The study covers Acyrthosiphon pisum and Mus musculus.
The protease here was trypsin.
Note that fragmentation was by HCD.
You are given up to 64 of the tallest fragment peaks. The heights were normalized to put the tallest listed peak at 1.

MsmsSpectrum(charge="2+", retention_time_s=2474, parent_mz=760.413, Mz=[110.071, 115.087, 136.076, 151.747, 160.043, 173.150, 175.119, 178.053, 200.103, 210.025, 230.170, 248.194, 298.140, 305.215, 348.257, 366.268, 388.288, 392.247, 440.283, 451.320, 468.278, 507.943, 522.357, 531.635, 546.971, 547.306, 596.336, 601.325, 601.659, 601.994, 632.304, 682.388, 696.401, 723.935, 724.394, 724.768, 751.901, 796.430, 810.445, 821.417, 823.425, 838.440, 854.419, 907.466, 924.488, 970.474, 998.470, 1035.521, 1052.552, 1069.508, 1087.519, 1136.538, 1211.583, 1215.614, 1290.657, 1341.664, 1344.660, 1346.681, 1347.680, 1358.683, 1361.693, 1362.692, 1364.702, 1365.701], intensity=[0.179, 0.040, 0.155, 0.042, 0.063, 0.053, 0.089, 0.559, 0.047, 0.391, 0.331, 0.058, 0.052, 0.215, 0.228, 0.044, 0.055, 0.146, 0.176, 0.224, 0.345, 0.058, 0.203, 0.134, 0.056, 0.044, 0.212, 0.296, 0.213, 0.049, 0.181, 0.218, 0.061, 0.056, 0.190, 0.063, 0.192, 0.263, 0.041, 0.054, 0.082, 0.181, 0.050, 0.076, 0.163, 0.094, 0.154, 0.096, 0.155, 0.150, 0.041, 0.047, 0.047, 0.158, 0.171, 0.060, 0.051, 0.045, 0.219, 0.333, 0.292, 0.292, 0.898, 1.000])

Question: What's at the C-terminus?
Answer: K = lysine.

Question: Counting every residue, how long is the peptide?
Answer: Number of residues: 7.

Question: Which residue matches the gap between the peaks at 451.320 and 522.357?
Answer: The residue matching the gap of 71.037 is alanine (A), residue mass 71.037.

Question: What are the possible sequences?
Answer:
  (tmtpro)-YQQNC(cam)AK(tmtpro) | 99%

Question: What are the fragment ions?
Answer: Y immonium = 136.076, intact tag = 305.215, a1 = 440.283, y1 = 451.320, b1 = 468.278, y2 = 522.357, b2 = 596.336, y3 = 682.388, a3 = 696.401, b3 = 724.394, parent-NH3^2+ = 751.901, y4 = 796.430, a4 = 810.445, b4-NH3 = 821.417, b4 = 838.440, y5-NH3 = 907.466, y5 = 924.488, a5 = 970.474, b5 = 998.470, y6-NH3 = 1035.521, y6 = 1052.552, b6 = 1069.508

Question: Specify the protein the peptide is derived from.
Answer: NADH dehydrogenase [ubiquinone] 1 beta subcomplex subunit 10 (Ndufb10, Q9DCS9, Mus musculus), residues 121 to 127.

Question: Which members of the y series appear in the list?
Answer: y1, y2, y3, y4, y5 and y6.